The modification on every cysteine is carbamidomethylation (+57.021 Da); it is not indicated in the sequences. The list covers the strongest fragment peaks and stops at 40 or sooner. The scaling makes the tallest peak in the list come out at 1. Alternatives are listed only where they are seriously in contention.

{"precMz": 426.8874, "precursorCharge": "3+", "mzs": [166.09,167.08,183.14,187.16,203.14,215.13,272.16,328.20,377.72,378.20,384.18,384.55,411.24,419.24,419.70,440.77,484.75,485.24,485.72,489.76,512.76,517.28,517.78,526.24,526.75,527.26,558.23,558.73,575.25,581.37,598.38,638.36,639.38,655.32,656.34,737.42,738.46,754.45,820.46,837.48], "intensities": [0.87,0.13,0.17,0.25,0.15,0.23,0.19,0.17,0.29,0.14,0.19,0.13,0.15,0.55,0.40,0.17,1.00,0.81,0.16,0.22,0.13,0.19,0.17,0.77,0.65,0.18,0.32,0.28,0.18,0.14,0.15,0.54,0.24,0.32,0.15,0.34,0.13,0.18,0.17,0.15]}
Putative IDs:
  VMM[Oxidation]M[Oxidation]VGGLRPR [55%]
  VM[Oxidation]MM[Oxidation]VGGLRPR [30%]
  VM[Oxidation]M[Oxidation]MVGGLRPR [15%]
Localization is not certain.
Source protein: Nitrogenase protein alpha chain (nifD, O84929)
Residues: 353-363
Protein's organism: Trichodesmium erythraeum
Observed mass: 1277.640 Da
Labelled peaks for the leading candidate:
203.14	a2
272.16	y2
328.20	y6 2+
377.72	y7 2+
378.20	b3
411.24	y3-NH3
598.38	y5
655.32	y6
656.34	y6 iso1
754.45	y7

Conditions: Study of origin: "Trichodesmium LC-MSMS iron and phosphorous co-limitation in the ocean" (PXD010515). The material is from Trichodesmium erythraeum IMS101. Sample conditions: strain: IMS101. The protein sample was treated with trypsin for digestion. Instrument: Orbitrap Fusion. Fragments were measured at unit resolution, so match them within 0.5 m/z.